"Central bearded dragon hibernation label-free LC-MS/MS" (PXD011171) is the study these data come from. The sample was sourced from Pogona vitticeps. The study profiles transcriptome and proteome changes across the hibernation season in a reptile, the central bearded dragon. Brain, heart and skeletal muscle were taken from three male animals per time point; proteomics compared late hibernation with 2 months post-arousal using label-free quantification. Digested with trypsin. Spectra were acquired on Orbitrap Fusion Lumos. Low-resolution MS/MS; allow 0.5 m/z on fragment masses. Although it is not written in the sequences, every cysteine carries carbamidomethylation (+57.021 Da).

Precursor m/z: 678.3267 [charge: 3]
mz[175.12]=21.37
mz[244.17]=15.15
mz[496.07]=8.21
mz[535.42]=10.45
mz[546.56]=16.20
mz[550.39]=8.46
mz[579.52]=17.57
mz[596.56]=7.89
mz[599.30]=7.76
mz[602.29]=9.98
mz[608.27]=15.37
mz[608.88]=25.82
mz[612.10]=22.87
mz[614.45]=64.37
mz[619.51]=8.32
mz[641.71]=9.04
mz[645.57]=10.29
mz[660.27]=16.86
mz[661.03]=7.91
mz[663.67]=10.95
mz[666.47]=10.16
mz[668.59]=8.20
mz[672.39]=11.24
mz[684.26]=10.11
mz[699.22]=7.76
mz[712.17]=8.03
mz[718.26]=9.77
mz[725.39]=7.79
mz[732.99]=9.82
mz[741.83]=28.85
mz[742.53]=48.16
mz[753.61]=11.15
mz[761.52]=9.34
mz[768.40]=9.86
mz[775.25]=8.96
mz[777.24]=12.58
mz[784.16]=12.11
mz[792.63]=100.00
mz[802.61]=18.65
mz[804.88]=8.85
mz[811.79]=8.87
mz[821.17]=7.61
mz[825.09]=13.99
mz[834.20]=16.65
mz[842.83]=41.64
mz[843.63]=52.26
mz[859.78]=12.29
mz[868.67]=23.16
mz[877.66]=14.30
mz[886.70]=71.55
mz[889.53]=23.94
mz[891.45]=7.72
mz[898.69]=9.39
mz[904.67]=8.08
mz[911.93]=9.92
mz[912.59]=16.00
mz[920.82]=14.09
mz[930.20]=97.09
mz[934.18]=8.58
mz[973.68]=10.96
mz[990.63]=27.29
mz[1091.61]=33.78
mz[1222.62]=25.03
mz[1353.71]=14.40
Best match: SSSSTTEMMTTFKPALSAR, probability 99%
Mods: none; Theoretical neutral mass: 2031.9605 Da; Precursor error: -1.1 ppm; Matched intensity: 57%; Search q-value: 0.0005; From protein: SLIT-ROBO Rho GTPase-activating protein 3 (SRGAP3, A0A6J0TFF0); Order taken from the database: P14-R19
Peak annotations:
mz[175.12]=21.37 y1 or b2
mz[244.17]=15.15 b3-H2O
mz[496.07]=8.21 y9++
mz[535.42]=10.45 ?
mz[546.56]=16.20 y10++
mz[550.39]=8.46 ?
mz[579.52]=17.57 ?
mz[596.56]=7.89 ?
mz[599.30]=7.76 ?
mz[602.29]=9.98 ?
mz[608.27]=15.37 ?
mz[608.88]=25.82 ?
mz[612.10]=22.87 y11++
mz[614.45]=64.37 y6
mz[619.51]=8.32 ?
mz[641.71]=9.04 ?
mz[645.57]=10.29 ?
mz[660.27]=16.86 ?
mz[661.03]=7.91 ?
mz[663.67]=10.95 ?
mz[666.47]=10.16 ?
mz[668.59]=8.20 ?
mz[672.39]=11.24 parent-H2O+++
mz[684.26]=10.11 ?
mz[699.22]=7.76 ?
mz[712.17]=8.03 ?
mz[718.26]=9.77 ?
mz[725.39]=7.79 y7-NH3
mz[732.99]=9.82 y13-H2O++
mz[741.83]=28.85 y13++
mz[742.53]=48.16 y7
mz[753.61]=11.15 ?
mz[761.52]=9.34 ?
mz[768.40]=9.86 ?
mz[775.25]=8.96 ?
mz[777.24]=12.58 ?
mz[784.16]=12.11 ?
mz[792.63]=100.00 y14++
mz[802.61]=18.65 ?
mz[804.88]=8.85 ?
mz[811.79]=8.87 ?
mz[821.17]=7.61 ?
mz[825.09]=13.99 ?
mz[834.20]=16.65 ?
mz[842.83]=41.64 y15++
mz[843.63]=52.26 ?
mz[859.78]=12.29 ?
mz[868.67]=23.16 ?
mz[877.66]=14.30 ?
mz[886.70]=71.55 y16++
mz[889.53]=23.94 y8
mz[891.45]=7.72 ?
mz[898.69]=9.39 ?
mz[904.67]=8.08 ?
mz[911.93]=9.92 ?
mz[912.59]=16.00 ?
mz[920.82]=14.09 ?
mz[930.20]=97.09 y17++ or b18++
mz[934.18]=8.58 ?
mz[973.68]=10.96 y18++
mz[990.63]=27.29 y9
mz[1091.61]=33.78 y10
mz[1222.62]=25.03 y11
mz[1353.71]=14.40 y12